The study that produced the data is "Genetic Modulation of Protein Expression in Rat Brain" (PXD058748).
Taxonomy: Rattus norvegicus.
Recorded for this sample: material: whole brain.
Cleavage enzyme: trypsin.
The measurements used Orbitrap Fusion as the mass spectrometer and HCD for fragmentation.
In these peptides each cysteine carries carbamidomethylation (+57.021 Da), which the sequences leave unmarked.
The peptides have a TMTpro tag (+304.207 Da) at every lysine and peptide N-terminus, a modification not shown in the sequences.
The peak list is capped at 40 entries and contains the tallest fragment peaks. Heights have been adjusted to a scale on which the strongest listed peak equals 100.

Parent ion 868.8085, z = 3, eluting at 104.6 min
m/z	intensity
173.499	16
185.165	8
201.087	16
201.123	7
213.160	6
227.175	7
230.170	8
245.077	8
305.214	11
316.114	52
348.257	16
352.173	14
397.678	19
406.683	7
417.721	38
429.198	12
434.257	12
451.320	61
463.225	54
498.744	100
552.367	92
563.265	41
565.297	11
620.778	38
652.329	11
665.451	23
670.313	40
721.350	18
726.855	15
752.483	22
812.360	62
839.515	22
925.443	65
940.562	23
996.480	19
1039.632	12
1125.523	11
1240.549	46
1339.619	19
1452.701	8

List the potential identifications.
EMSCIAEDVIIVTSSLTK (99%)

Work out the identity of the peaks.
451.320 [y1 +K], 552.367 [y2 +T], 665.451 [y3 +L], 752.483 [y4 +S], 839.515 [y5 +S], 940.562 [y6 +T], 1039.632 [y7 +V], 434.257 [b1 +E], 565.297 [b2 +M], 652.329 [b3 +S], 812.360 [b4 +C], 925.443 [b5 +I], 996.480 [b6 +A], 1125.523 [b7 +E], 1240.549 [b8 +D], 1339.619 [b9 +V], 1452.701 [b10 +I], 185.165 [int(VI-28)], 201.087 [int(AE)], 201.123 [int(VT)], 213.160 [int(VI)], 227.175 [int(II)], 245.077 [int(ED)], 316.114 [int(AED)], 429.198 [int(IAED)], 305.214 [tag ion]

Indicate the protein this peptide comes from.
Coatomer subunit gamma-1 (Copg1, Q4AEF8), residues 94 to 111.

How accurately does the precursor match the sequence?
m/z (calc) = 868.8089; error = -0.4 ppm.

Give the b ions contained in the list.
b1, b2, b3, b4, b5, b6, b7, b8, b9 and b10.